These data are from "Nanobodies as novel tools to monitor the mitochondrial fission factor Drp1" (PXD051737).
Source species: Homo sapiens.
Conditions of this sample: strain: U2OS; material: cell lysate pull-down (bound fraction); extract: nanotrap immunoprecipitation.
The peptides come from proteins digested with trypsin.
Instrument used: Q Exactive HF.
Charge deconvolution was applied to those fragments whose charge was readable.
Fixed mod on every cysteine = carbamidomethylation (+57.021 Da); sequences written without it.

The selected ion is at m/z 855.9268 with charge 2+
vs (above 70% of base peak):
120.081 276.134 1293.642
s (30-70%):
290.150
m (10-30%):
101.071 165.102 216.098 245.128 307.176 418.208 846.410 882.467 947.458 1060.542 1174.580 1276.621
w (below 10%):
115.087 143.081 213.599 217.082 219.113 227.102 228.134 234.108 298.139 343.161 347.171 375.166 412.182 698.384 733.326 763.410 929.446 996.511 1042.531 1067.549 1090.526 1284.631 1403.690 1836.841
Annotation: Q immonium (101.071); a2 (115.087); F immonium (120.081); b2 (143.081); y2-H2O (216.098); y2-NH3 (217.082); int(AF) (219.113); int(PE) (227.102); int(LN) (228.134); y2 (234.108); int(FQ) (276.134); b3 (290.150); int(PEA) (298.139); int(AFQ) (347.171); int(PEAN) (412.182); b4 (418.208); y6 (698.384); y8 (882.467); y9 (996.511); y10 (1067.549); y12-NH3 (1276.621); y12 (1293.642); y13-H2O (1403.690)
What it could be:
1. AAFQPEANPSHLTLNT [0.99]
Modifications: none | Formula: C75H115N21O25 | Monoisotopic mass: 1709.8373 Da | Precursor error: +1.0 ppm | Source protein: Palladin (PALLD, Q8WX93) | Cleavage: one end was not made by the enzyme | Stretches of unproven order: P5-E6, P9-S10, H11-L14, N15-T16